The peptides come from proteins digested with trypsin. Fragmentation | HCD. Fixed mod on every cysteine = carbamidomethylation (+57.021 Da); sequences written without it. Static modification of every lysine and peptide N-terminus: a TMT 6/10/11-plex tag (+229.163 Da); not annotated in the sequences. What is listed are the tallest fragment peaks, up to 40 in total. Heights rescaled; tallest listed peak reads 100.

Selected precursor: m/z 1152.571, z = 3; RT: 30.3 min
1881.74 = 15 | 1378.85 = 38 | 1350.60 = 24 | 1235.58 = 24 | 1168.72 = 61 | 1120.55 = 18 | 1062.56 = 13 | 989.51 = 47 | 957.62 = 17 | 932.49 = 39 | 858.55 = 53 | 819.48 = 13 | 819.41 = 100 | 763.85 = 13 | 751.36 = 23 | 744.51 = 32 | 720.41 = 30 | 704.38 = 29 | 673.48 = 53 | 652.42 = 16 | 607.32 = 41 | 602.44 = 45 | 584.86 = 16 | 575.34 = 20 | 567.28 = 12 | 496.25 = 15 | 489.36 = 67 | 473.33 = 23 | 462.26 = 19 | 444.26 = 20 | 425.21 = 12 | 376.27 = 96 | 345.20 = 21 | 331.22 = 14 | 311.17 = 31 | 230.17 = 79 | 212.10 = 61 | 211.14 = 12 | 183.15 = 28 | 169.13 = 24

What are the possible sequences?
{"TMLEDLGMDDEGDDDPVPLPNVNAAILK": 0.99}

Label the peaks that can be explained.
y1 at 376.27, y2 at 489.36, y3 at 602.44, y4 at 673.48, y5 at 744.51, y6 at 858.55, y7 at 957.62, y9 at 1168.72, y9++ at 584.86, y11 at 1378.85, b1 at 331.22, b2 at 462.26, b3 at 575.34, b4 at 704.38, b5 at 819.41, b6 at 932.49, b7 at 989.51, b8 at 1120.55, b9 at 1235.58, b10 at 1350.60, b15 at 1881.74, internal-PL-CO at 183.15, internal-PL at 211.14, internal-PN at 212.10, internal-PNV at 311.17, internal-PNVN at 425.21, internal-PNVNA at 496.25, internal-PNVNAA at 567.28, whole tag at 230.17

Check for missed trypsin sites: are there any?
Missed cleavages: none.

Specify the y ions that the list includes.
y1, y2, y3, y4, y5, y6, y7, y9 and y11.